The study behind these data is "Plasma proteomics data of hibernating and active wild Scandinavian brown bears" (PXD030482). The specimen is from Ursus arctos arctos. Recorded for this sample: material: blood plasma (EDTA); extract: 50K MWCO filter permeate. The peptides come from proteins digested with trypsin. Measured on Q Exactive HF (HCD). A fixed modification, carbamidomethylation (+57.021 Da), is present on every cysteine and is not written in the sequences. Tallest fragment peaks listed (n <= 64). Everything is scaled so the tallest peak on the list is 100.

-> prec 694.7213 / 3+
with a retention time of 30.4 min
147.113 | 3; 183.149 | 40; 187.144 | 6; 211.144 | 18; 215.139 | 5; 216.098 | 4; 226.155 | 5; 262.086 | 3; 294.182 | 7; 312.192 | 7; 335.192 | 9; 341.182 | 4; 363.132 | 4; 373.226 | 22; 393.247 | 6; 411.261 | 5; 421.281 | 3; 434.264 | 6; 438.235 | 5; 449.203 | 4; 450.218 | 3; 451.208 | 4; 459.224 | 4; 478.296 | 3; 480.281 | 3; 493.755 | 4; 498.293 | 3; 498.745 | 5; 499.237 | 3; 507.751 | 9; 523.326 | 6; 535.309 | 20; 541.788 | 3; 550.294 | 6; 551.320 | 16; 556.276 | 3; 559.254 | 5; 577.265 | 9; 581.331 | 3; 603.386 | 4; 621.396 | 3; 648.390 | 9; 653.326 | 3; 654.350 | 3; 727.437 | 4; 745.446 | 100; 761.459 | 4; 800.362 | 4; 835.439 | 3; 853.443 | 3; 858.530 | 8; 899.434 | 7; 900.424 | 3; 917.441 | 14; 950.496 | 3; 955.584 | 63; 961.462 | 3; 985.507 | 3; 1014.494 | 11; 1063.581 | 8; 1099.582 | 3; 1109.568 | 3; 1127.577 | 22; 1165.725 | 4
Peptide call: LTM(ox)NTPKDPLPLPITVSTK (confidence 0.99)
Mass error: -1.0 ppm | Share of listed intensity explained: 88% | Cleavages seen: 12 of 18 | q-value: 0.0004
Ion assignments: 147.113 -> y1+, 183.149 -> PL-CO internal, 187.144 -> a2+, 211.144 -> PL internal, 215.139 -> b2+, 216.098 -> NT internal, 226.155 -> PK internal, 262.086 -> M(ox)N internal, 294.182 -> PIT-H2O internal, 312.192 -> PIT internal, 335.192 -> y3+, 341.182 -> PKD internal, 363.132 -> TM(ox)N internal, 373.226 -> y7++, 411.261 -> PITV internal, 421.281 -> PLPL internal, 434.264 -> y4+, 438.235 -> PKDP internal, 450.218 -> b8-H2O++, 459.224 -> b8++, 478.296 -> y9++, 498.293 -> PITVS internal, 498.745 -> b9-H2O++, 499.237 -> b9-NH3++, 507.751 -> b9++, 535.309 -> y5+, 551.320 -> PKDPL internal, 559.254 -> b5-H2O+, 577.265 -> b5+, 621.396 -> PLPITV internal, 648.390 -> y6+, 727.437 -> y7-H2O+, 745.446 -> y7+, 853.443 -> b8-CH4SO+, 858.530 -> y8+, 899.434 -> b8-H2O+, 917.441 -> b8+, 950.496 -> b9-CH4SO+, 955.584 -> y9+, 1014.494 -> b9+, 1063.581 -> b10-CH4SO+, 1099.582 -> a10+, 1109.568 -> b10-H2O+, 1127.577 -> b10+, 1165.725 -> y11+